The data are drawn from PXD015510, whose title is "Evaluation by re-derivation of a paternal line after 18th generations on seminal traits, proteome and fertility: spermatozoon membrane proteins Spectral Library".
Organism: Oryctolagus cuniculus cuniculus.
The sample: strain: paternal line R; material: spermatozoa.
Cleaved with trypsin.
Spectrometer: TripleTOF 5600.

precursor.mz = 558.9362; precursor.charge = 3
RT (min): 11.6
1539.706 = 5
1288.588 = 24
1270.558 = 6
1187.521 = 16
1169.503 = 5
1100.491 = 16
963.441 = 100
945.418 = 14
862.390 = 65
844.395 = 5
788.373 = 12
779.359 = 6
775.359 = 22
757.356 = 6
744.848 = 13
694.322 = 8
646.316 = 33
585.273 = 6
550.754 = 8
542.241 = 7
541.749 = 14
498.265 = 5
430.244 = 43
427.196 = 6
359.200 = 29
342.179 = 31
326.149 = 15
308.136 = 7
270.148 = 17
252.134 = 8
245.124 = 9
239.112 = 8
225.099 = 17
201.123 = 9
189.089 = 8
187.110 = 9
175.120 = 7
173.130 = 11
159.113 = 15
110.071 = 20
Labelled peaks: 175.120: y1, 359.200: y3, 430.244: y4, 646.316: y6, 775.359: y7, 862.390: y8, 963.441: y9, 1100.491: y10, 550.754: y10^2, 1187.521: y11, 1288.588: y12, 694.322: y13^2, 744.848: y14^2, 788.373: y15^2, 187.110: b2, 245.124: y2-NH3, 342.179: y3-NH3, 757.356: y7-H2O, 844.395: y8-H2O, 945.418: y9-H2O, 541.749: y10-H2O^2, 542.241: y10-NH3^2, 1169.503: y11-H2O, 585.273: y11-H2O^2, 1270.558: y12-H2O, 779.359: y15-H2O^2, 270.148: b3-H2O, 159.113: a2, 173.130: int(TV-CO), 189.089: int(ST), 201.123: int(TV), 225.099: int(SH), 239.112: int(HT), 308.136: int(TSH-H2O), 326.149: int(TSH), 427.196: int(TSHT), 110.071: Imm-H
Possible sequences:
1) VSTVTSHTSESEAPSR, probability 99%
Modified residues: none
Backbone bonds with an ion: 13 of 15
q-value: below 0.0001
Source protein: Clusterin (CLU, Q9XSC5)
Species: Oryctolagus cuniculus
Stretches of unproven order: S11-E12, P14-S15